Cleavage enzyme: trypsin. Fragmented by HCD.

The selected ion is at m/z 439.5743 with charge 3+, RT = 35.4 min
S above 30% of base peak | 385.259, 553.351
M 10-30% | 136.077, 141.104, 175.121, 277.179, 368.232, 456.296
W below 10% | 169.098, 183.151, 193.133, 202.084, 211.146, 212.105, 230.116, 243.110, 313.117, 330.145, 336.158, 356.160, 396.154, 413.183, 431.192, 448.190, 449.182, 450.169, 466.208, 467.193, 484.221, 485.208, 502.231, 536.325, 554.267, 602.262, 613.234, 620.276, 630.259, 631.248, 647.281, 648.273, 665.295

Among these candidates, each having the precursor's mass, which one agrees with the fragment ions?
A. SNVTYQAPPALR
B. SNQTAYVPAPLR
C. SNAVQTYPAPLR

The answer is SNQTAYVPAPLR, option B. Matched b and y ions per candidate: 5 for A, 11 for B and 7 for C.

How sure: 99%
Labelled peaks:
m/z 136.077: imm(Y)
m/z 141.104: int. PA-CO
m/z 169.098: int. PA
m/z 175.121: y1
m/z 183.151: int. PL-CO
m/z 193.133: y3^2
m/z 202.084: b2
m/z 211.146: int. PL
m/z 212.105: int. QT-H2O
m/z 230.116: int. QT
m/z 243.110: int. NQ
m/z 277.179: y5^2
m/z 313.117: b3-NH3
m/z 330.145: b3
m/z 336.158: int. TAY
m/z 368.232: y3-NH3
m/z 385.259: y3
m/z 413.183: b4-H2O
m/z 431.192: b4
m/z 456.296: y4
m/z 484.221: b5-H2O
m/z 485.208: b5-NH3
m/z 502.231: b5
m/z 536.325: y5-NH3
m/z 553.351: y5
m/z 647.281: b6-H2O
m/z 648.273: b6-NH3
m/z 665.295: b6